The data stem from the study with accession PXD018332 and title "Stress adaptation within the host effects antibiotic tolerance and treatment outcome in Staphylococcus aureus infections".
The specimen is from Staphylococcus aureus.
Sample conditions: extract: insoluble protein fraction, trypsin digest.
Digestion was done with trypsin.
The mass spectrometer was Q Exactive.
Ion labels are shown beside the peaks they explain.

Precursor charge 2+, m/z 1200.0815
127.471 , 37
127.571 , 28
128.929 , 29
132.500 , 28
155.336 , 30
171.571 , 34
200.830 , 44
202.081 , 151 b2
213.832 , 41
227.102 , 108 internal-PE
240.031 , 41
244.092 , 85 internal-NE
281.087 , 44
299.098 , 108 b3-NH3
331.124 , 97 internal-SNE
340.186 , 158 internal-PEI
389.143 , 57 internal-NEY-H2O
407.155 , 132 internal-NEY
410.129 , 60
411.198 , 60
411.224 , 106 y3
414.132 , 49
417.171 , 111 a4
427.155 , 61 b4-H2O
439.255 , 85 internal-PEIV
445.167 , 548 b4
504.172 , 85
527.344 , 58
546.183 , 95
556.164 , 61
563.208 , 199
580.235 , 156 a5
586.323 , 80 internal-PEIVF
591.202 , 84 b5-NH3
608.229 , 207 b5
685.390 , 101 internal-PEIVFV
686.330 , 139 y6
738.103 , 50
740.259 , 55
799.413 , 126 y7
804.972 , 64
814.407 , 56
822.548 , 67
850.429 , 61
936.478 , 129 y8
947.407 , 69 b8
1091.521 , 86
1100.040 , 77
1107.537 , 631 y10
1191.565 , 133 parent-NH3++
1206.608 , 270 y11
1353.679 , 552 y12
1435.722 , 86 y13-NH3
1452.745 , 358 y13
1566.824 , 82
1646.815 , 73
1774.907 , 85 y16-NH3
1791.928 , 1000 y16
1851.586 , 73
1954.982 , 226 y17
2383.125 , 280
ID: NSNEYPEIVFVGNHLSSTYTK
Confidence in the match: 0.99
Formula: C107H159N27O36
Matched intensity: 75%
Species: Staphylococcus aureus
Precursor neutral mass: 2398.148 Da
Residues whose order the peaks leave open: N1-S2, N3-E4, P6-I8, G12-N13, S16-T18, Y19-K21